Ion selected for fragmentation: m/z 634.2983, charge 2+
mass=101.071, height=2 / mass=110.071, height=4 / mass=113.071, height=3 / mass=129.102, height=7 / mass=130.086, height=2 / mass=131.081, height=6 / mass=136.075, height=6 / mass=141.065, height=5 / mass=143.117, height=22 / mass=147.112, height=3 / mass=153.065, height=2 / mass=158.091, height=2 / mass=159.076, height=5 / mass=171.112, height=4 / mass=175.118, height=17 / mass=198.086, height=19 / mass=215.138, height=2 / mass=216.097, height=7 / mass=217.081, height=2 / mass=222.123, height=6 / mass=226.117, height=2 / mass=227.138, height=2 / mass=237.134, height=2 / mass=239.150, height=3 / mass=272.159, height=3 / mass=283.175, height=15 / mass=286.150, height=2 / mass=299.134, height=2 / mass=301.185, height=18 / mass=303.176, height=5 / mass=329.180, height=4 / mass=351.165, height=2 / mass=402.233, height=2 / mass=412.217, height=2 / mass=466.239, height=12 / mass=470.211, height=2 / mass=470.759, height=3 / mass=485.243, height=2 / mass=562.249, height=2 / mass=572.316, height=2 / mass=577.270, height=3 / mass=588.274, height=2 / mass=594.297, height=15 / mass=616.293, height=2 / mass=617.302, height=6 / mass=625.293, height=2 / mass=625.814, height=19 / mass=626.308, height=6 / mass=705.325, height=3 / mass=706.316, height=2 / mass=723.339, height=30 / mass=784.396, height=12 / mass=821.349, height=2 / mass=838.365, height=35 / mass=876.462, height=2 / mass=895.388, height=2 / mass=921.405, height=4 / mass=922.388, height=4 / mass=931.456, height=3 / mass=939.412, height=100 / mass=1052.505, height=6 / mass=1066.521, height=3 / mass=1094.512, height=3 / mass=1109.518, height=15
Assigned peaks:
- 175.118: y_1
- 303.176: y_2
- 466.239: y_3
- 594.297: y_4
- 723.339: y_5
- 838.365: y_6
- 939.412: y_7
- 470.211: y_7++
- 1052.505: y_8
- 1109.518: y_9
- 159.076: b_2
- 216.097: b_3
- 329.180: b_4
- 158.091: y_1-NH3
- 286.150: y_2-NH3
- 577.270: y_4-NH3
- 705.325: y_5-H2O
- 706.316: y_5-NH3
- 921.405: y_7-H2O
- 922.388: y_7-NH3
- 141.065: b_2-H2O
- 198.086: b_3-H2O
- 412.217: b_5-H2O
- 131.081: a_2
- 301.185: a_4
- 625.293: precursor-H2O++
- 143.117: int(GI-CO)
- 171.112: int(GI)
- 215.138: int(IT)
- 217.081: int(TD)
- 272.159: int(TGI)
- 101.071: imm Q
- 136.075: imm Y
Best match: GTGITDEQYQR
Reliability: almost certain
Runners-up: none
Mods: none
Precursor error: -1.6 ppm
Matched intensity: 74%
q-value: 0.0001
Protein: Nicotinate-nucleotide--dimethylbenzimidazole phosphoribosyltransferase (cobT, Q9KSL9)
Measured neutral mass: 1266.582 Da
Stretches of unproven order: G1-T2

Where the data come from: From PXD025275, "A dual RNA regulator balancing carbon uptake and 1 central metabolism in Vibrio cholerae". Species of origin: Vibrio cholerae O1 biovar El Tor str. N16961. Conditions of this sample: material: cell lysate immunoprecipitate; genotype: wild type with SPA-tagged vcdP over-expression plasmid; treatment: anti-FLAG pull-down; medium: LB; time: mid-log phase. Digestion of the proteins employed trypsin. These are HCD spectra acquired on Q Exactive Plus.